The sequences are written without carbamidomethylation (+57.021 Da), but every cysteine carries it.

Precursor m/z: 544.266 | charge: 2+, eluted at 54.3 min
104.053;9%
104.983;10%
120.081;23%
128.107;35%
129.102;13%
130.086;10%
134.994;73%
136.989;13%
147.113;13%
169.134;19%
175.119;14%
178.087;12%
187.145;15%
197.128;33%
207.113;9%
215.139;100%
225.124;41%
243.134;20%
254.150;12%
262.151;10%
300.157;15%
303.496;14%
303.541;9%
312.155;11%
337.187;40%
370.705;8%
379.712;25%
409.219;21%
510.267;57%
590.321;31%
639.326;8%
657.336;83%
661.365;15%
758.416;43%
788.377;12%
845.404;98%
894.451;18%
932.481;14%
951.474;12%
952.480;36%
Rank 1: ELGMFTFSR (confidence 0.99)
Matched intensity: 49%; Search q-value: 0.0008; Protein match: Threonine--tRNA ligase (thrS, A0ABT6TCU4); Protein positions: 252-260; Precursor neutral mass: 1086.517 Da; Residues whose order the peaks leave open: E1-L2
Marked peaks: {"imm M": 104.053, "imm F": 120.081, "y(1)": 175.119, "a(2)": 215.139, "b(2)-H2O": 225.124, "b(2)": 243.134, "y(2)": 262.151, "b(3)": 300.157, "y(3)": 409.219, "y(4)": 510.267, "y(5)-H2O": 639.326, "y(5)": 657.336, "y(6)": 788.377, "y(7)": 845.404}

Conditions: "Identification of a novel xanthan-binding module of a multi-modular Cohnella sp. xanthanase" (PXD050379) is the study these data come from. The sample was sourced from Cohnella sp. Experimental condition: strain: 56 VKM B-36720; genome: JAZDQE000000000; material: culture supernatant (secretome); extract: in-gel tryptic digest. Proteins were proteolysed with trypsin. The fragmentation method was HCD, and the measurements were made on Q Exactive HF.